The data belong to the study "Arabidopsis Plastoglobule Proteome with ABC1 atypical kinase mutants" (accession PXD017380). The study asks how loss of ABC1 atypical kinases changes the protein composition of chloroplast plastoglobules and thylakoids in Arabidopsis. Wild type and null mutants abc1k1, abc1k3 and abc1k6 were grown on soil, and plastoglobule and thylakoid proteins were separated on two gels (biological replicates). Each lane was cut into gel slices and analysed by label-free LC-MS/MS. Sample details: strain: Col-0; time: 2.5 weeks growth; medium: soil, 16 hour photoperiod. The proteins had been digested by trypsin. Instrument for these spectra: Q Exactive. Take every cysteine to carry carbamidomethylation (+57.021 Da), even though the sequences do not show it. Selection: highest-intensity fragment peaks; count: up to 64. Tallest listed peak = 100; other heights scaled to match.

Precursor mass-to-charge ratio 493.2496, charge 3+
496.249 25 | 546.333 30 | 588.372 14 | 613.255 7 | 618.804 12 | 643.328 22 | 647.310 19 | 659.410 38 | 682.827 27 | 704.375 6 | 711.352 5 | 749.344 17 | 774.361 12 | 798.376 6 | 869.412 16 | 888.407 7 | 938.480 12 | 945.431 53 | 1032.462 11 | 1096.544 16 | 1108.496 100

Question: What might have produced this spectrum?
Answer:
* LAGKYGNMFYWK (confidence 99%)

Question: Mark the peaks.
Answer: 1108.50 (y8) | 945.43 (y7) | 682.83 (y11++) | 496.25 (y3) | 643.33 (y4) | 647.31 (y10++) | 618.80 (y9++) | 774.36 (y5) | 888.41 (y6) | 704.38 (b7)

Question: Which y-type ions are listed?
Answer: y3, y4, y5, y6, y7, y8, y9, y10 and y11.